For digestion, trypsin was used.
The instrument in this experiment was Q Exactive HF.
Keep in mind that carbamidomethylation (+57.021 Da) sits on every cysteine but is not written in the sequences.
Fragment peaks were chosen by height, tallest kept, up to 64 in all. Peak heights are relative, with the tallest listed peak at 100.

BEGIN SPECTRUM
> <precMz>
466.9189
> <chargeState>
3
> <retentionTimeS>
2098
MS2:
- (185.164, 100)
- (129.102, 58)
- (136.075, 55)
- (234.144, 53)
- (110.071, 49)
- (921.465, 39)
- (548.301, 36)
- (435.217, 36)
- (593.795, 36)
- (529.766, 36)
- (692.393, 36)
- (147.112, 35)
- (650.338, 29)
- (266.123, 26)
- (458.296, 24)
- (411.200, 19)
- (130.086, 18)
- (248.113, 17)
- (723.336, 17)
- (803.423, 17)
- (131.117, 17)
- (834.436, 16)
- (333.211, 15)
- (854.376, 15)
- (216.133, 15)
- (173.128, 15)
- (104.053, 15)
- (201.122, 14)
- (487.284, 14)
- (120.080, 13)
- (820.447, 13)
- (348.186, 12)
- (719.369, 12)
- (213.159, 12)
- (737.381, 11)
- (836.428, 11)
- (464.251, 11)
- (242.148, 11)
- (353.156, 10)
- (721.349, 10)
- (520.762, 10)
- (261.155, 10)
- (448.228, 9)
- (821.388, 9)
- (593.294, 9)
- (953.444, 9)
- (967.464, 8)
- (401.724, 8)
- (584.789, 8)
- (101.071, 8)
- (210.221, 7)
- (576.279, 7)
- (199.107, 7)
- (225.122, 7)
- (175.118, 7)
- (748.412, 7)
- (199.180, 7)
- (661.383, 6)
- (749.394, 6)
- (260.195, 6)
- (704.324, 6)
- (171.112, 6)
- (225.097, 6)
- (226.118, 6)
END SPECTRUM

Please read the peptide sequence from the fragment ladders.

In neutral form, the 3+ precursor at m/z 466.9189 has a mass of 1397.735 Da.

From the C-terminus, the y series, with water plus one proton (19.018) as its origin:
y1 147.112: +128.094 = K
y2 234.144: +87.032 = S
y3 333.211: +99.067 = V
y4 464.251: +131.040 = M
y5 593.294: +129.043 = E
y6 721.349: +128.055 = Q
y7 834.436: +113.087 = L/I
y8 921.465: +87.029 = S
From the final y ion to the whole peptide (MH+): 477.28 = a gap, left open

Together the steps give (477.28 Da)SLQEMVSK, with each open stretch written as its mass. Read L as L or I.

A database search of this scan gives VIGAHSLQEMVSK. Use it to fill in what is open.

477.28 = VIGAH (calculated 477.270)
Calculated mass 1397.734 Da; observed 1397.735 Da.

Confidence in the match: almost certain, 99%
What each peak is: 147.112 is y(1) | 234.144 is y(2) | 333.211 is y(3) | 464.251 is y(4) | 593.294 is y(5) | 721.349 is y(6) | 834.436 is y(7) | 921.465 is y(8) | 529.766 is y(9)²⁺ | 593.795 is y(11)²⁺ | 650.338 is y(12)²⁺ | 213.159 is b(2) | 129.102 is y(1)-H2O | 130.086 is y(1)-NH3 | 216.133 is y(2)-H2O | 704.324 is y(6)-NH3 | 520.762 is y(9)-H2O²⁺ | 584.789 is y(11)-H2O²⁺ | 185.164 is a(2) | 171.112 is int IG | 173.128 is int SL-CO | 201.122 is int SL | 225.097 is int HS | 242.148 is int LQ | 266.123 is int GAH | 353.156 is int GAHS | 101.071 is immonium Q | 104.053 is immonium M | 110.071 is immonium H